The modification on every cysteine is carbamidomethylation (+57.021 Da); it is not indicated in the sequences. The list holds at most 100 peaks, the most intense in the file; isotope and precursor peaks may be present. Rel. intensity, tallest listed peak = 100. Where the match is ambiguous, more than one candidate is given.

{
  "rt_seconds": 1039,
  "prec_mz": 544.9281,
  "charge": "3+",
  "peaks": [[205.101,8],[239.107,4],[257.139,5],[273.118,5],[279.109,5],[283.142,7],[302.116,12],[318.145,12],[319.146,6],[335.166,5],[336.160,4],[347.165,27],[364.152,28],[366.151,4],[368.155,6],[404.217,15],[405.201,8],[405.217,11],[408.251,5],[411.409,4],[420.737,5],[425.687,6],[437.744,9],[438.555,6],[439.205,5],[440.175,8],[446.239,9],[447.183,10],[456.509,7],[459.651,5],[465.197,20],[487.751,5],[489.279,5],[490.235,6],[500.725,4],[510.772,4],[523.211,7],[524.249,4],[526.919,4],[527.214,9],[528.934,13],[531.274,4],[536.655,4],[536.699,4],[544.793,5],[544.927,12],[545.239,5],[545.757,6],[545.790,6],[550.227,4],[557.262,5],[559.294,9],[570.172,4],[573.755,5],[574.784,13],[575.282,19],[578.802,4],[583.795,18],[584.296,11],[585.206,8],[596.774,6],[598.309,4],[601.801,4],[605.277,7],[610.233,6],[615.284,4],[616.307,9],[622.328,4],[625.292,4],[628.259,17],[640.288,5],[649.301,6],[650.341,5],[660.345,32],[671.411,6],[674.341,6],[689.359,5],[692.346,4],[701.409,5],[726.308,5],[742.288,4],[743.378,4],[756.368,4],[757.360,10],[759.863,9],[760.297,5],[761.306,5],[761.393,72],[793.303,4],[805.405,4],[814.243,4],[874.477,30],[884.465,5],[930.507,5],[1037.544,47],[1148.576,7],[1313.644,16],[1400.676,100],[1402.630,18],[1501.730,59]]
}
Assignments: y4 (559.294) | y5 (660.345) | y6 (761.393) | y7 (874.477) | y7++ (437.744) | y8 (1037.544) | y9++ (583.795) | y10 (1313.644) | y10+++ (438.555) | y11 (1400.676) | y12 (1501.730) | y6-H2O (743.378) | y9-H2O (1148.576) | y9-H2O++ (574.784) | y9-NH3++ (575.282) | b3-H2O (302.116) | a2 (205.101) | precursor+++ (544.927) | int. SFE (364.152) | int. TSFE (465.197) | int. SFEY (527.214) | y9++ M+1 (584.296)
Shortlist:
- MTSFEYLTTHQFK: 99%
Molecular formula: C75H109N17O22S; Monoisotopic mass: 1631.7654 Da; Share of listed intensity explained: 52%; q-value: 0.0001; Protein: Glycerophosphocholine acyltransferase 1 (GPC1, P48236); Position in protein: 296-308

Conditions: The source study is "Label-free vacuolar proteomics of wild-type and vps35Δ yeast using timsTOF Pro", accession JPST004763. Sample source (organism): Saccharomyces cerevisiae. The proteins underwent trypsin digestion. The mass spectrometer was timsTOF Pro.